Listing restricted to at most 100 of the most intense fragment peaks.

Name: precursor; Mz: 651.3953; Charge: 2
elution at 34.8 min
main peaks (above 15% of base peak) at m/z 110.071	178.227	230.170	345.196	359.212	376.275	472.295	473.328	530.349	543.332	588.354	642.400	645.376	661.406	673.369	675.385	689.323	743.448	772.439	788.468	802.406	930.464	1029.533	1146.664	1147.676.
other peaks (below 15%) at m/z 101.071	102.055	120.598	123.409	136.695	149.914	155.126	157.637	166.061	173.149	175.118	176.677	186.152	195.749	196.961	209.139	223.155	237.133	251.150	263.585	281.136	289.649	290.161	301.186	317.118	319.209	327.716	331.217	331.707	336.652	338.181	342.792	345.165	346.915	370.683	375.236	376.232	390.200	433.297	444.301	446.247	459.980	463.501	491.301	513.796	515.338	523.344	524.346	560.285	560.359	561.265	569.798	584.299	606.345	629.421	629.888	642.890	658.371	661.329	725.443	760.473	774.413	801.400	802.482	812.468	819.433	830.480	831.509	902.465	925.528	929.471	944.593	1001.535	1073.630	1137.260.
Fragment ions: 376.275 is y1 +K[+229.1629], 433.297 is y2 +G, 530.349 is y3 +P, 629.421 is y4 +V, 345.196 is b1 +[+229.1629]-D, 446.247 is b2 +T, 560.285 is b4 +GG, 673.369 is b5 +L, 772.439 is b6 +V, 645.376 is a5, 230.170 is intact tag
Best candidate: [+229.1629]-DTGGLVPGK[+229.1629] 0.99
Modifications: a TMT 6/10/11-plex tag on the N-terminus and a TMT 6/10/11-plex tag on K9
Formula: C52[13C]8H102N12[15N]2O17
Error: +0.3 ppm
Share of listed intensity explained: 25%
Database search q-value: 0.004
Probably co-isolated: [+229.1629]-ELAVTSPK[+229.1629], 2+, precursor 651.91. Ions: 472.295 is b2, 473.328 is y2, 543.332 is b3, 560.359 is y3, 642.400 is b4, 661.406 is y4, 743.448 is b5, 760.473 is y5, 830.480 is b6, 831.509 is y6, 944.593 is y7

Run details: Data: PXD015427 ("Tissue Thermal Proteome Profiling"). This sample is of Rattus norvegicus origin. Peptides were generated by digestion with trypsin. The spectra come from Q Exactive, and fragmentation was by HCD.